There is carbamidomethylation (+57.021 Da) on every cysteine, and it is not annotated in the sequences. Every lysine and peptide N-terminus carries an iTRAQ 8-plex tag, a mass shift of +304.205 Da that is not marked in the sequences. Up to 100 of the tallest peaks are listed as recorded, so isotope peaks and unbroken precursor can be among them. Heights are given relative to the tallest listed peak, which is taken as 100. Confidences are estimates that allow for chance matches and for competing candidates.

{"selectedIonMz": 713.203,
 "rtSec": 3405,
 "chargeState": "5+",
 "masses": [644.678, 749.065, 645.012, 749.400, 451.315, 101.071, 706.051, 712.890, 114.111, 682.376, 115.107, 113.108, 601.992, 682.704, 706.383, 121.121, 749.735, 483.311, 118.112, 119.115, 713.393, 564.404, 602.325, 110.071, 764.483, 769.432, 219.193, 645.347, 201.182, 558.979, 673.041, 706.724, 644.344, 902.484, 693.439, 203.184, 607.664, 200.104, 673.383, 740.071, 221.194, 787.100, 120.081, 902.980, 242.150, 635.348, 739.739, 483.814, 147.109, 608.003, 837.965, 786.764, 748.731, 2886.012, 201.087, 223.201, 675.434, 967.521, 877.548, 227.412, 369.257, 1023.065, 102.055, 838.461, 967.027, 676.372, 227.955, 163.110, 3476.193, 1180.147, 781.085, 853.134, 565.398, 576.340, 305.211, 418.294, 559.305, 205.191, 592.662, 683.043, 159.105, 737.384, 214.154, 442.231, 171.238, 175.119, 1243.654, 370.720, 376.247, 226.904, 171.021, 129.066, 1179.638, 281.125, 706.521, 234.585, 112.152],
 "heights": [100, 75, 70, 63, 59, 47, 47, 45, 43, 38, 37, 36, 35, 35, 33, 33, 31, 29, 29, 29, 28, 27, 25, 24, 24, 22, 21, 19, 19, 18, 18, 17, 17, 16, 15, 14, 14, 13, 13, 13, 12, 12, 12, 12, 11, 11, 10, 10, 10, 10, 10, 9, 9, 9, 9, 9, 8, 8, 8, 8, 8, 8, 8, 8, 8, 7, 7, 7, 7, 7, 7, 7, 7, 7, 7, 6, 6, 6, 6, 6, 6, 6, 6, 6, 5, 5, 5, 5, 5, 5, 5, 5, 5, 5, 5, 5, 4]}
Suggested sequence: KLDGEASDLHEQIAELQAQIAELK, near certain, 99%
Mods: only the fixed ones
Elemental formula: C135[13C]21H261N40[15N]3O50
Cleavages seen: 18 of 23
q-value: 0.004
Precursor neutral mass: 3560.979 Da
Order taken from the database: L2-D3, G4-E5, A6-L9
Fragment assignments: 451.315 -> y1, 564.404 -> y2, 693.439 -> y3, 764.483 -> y4, 877.548 -> y5, 369.257 -> b1 2+, 483.311 -> b3 2+, 576.340 -> b5 2+, 769.432 -> b9 2+, 837.965 -> b10 2+, 558.979 -> b10 3+, 902.484 -> b11 2+, 601.992 -> b11 3+, 644.678 -> b12 3+, 1023.065 -> b13 2+, 682.376 -> b13 3+, 706.051 -> b14 3+, 749.065 -> b15 3+, 1179.638 -> b16 2+, 786.764 -> b16 3+, 1243.654 -> b17 2+, 853.134 -> b18 3+, 675.434 -> y3-H2O, 200.104 -> int. QA, 201.087 -> int. EA, 214.154 -> int. QI-CO, 242.150 -> int. QI, 442.231 -> int. EQIA, 101.071 -> imm Q, 102.055 -> imm E, 110.071 -> imm H, 305.211 -> tag ion, 113.108 -> reporter, 114.111 -> reporter, 115.107 -> reporter, 118.112 -> reporter, 119.115 -> reporter, 121.121 -> reporter, 483.814 -> b3 2+ isotope, 602.325 -> b11 3+ isotope, 645.012 -> b12 3+ isotope, 645.347 -> b12 3+ 2nd isotope, 682.704 -> b13 3+ isotope, 683.043 -> b13 3+ 2nd isotope, 706.383 -> b14 3+ isotope, 706.724 -> b14 3+ 2nd isotope, 749.400 -> b15 3+ isotope, 749.735 -> b15 3+ 2nd isotope, 787.100 -> b16 3+ isotope, 838.461 -> b10 2+ isotope, 902.980 -> b11 2+ isotope, 1180.147 -> b16 2+ isotope

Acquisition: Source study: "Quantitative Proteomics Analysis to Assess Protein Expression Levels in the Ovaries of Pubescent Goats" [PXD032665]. Species sampled: Capra hircus. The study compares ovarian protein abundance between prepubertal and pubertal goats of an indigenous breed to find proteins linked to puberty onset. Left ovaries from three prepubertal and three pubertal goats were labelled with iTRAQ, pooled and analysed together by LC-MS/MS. The protease here was trypsin. Instrument | Q Exactive HF.